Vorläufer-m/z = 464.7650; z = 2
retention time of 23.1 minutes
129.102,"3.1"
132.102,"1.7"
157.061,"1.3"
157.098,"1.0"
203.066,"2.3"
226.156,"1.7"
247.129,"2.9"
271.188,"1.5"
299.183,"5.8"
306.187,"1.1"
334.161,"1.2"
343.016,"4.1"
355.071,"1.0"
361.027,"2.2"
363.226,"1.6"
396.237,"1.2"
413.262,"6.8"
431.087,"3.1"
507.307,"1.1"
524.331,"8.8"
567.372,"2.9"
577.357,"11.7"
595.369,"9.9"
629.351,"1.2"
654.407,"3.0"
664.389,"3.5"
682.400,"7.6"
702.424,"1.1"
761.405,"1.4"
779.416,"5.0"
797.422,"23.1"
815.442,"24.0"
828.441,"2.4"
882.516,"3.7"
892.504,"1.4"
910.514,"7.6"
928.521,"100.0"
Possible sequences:
#1 RAAPKASDL | 99%
Modified residues: none
Elemental formula: C39H69N13O13
Calculated monoisotopic mass: 927.5138 Da
Explained intensity: 73%
Cleavages seen: 6 of 8
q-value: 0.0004
From protein: Forkhead box protein P3 (FOXP3, Q9BZS1)
Position in protein: 27-35
Neutral mass: 927.515 Da
Order not shown by the fragments: R1-A3
Peaks accounted for: 928.52 is precursor; 797.42 is b8; 577.36 is b6-18; 595.37 is b6; 524.33 is b5; 682.40 is b7; 299.18 is b3; 779.42 is b8-18; 664.39 is b7-18; 654.41 is a7; 247.13 is y2; 567.37 is a6; 132.10 is y1; 271.19 is a3; 396.24 is b4; 334.16 is y3; 507.31 is b5-17

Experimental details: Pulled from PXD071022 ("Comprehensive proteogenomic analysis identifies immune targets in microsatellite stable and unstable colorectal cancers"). The material is from Homo sapiens. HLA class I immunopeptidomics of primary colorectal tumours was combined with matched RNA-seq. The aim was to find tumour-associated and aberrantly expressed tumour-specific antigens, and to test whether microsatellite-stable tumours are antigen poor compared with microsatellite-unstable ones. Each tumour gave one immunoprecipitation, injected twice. The experiment did not involve protease digestion of the sample. Instrument = Orbitrap Ascend.